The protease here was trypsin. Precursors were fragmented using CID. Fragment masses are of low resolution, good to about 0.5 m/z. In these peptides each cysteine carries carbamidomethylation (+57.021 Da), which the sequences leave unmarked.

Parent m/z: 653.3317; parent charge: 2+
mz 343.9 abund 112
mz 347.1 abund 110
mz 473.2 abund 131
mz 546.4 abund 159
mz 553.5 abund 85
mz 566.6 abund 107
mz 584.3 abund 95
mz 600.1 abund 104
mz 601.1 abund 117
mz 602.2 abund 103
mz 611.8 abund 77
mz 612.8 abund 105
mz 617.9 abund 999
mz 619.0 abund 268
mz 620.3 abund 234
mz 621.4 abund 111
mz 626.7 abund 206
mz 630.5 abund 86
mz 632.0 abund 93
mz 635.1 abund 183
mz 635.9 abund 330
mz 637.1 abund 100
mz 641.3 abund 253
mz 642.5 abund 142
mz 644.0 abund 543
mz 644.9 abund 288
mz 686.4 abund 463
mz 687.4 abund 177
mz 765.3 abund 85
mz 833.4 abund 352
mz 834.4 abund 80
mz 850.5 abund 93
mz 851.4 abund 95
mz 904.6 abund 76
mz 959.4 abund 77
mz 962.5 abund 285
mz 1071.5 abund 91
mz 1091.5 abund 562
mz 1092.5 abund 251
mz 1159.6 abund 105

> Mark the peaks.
{"y3": 347.1, "y6": 686.4, "y6++": 343.9, "y7": 833.4, "y8": 962.5, "y9": 1091.5, "y9++": 546.4, "b4": 473.2, "b5": 620.3, "b8": 959.4, "b10": 1159.6, "parent-H2O++": 644.0, "b5 M+1": 621.4, "y6 M+1": 687.4, "y7 M+1": 834.4, "y9 M+1": 1092.5}

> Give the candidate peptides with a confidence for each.
TLEEFPLEAEK
Reliability: very high

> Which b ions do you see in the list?
b4, b5, b8 and b10.

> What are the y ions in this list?
y3, y6, y7, y8 and y9.

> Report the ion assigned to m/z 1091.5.
m/z 1091.5 is assigned as y9, that is, the last 9 residues (EEFPLEAEK), charge 1+.

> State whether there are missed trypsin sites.
It has none.